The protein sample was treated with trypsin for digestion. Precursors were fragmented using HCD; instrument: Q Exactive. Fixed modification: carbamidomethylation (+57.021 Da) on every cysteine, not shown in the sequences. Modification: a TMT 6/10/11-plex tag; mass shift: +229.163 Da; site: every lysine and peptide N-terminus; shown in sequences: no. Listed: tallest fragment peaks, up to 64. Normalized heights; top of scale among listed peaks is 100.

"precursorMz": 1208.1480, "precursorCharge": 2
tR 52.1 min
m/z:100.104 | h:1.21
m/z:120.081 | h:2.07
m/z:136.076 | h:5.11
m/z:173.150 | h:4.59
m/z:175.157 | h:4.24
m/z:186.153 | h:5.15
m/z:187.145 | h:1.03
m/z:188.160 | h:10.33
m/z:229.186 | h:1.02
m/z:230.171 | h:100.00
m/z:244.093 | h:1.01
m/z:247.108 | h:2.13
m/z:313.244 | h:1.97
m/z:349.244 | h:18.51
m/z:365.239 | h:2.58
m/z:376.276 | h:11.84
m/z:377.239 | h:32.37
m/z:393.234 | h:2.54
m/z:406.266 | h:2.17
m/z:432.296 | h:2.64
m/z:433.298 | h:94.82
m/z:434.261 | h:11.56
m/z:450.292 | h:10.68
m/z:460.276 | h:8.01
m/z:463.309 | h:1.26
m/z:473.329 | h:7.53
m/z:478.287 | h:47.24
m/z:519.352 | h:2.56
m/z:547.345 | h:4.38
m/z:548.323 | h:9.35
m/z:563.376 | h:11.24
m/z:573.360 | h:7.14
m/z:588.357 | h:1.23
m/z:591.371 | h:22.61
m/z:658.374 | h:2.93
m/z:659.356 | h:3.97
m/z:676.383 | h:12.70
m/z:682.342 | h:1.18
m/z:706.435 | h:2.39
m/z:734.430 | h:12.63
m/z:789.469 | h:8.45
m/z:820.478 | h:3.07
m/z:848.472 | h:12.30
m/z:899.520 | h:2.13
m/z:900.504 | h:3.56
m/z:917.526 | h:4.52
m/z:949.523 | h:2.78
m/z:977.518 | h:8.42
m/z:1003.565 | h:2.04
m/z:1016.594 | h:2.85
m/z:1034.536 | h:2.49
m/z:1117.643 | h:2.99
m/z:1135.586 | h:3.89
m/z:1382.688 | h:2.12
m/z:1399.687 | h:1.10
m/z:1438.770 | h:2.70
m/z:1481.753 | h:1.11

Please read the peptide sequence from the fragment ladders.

Converting the precursor at m/z 1208.1480 (2+) to neutral mass gives 2414.281 Da.

The y series goes from the C-terminus, and its starting value is water plus a proton (19.018):
y1 376.276: +357.258 = K(+229.16)
y2 433.298: +57.022 = G
y3 548.323: +115.025 = D
y4 676.383: +128.060 = Q
y5 789.469: +113.086 = L/I
y6 917.526: +128.057 = Q
y7 1016.594: +99.068 = V
y8 1117.643: +101.049 = T
y? 1438.770: +321.127 = unidentified residues
The whole peptide (MH+) lies 976.52 above the last y ion, matching unidentified residues

b series, N-terminal end first, starting from the mass of a proton (1.007):
b1 377.239: +376.232 = F with the terminal +229.16
b2 478.287: +101.048 = T
b3 591.371: +113.084 = L/I
b4 734.430: +143.059 = E(+14.02)
b5 848.472: +114.042 = N
b6 977.518: +129.046 = E
b7 1034.536: +57.018 = G
b8 1135.586: +101.050 = T
b10 1399.687: +264.101 = a gap that could be T + Y

Across the two ladders, b 1135.586 to the complement of y 1117.643: 163.07 = Y

The peptide FTIE[Methyl]NEGTYTVQIQDGK is the match, with a theoretical mass of 2414.274 Da. These steps cannot tell L from I.

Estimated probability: 0.90
Marked peaks: {"intact tag": 230.171, "y2": 433.298, "b2": 478.287, "b1": 377.239, "b3": 591.371, "a1": 349.244, "y4": 676.383, "b4": 734.430, "b5": 848.472, "y1": 376.276, "a3": 563.376, "a2": 450.292, "y3": 548.323, "y5": 789.469, "b6": 977.518, "b2-H2O": 460.276, "b3-H2O": 573.360, "Y immonium": 136.076, "y6": 917.526, "y4-NH3": 659.356, "b8": 1135.586, "y6-NH3": 900.504, "a5": 820.478, "y8": 1117.643, "y4-H2O": 658.374, "y7": 1016.594, "a6": 949.523, "y11": 1438.770, "b7": 1034.536, "a4": 706.435, "y6-H2O": 899.520, "F immonium": 120.081, "b10": 1399.687, "internal-NE": 244.093}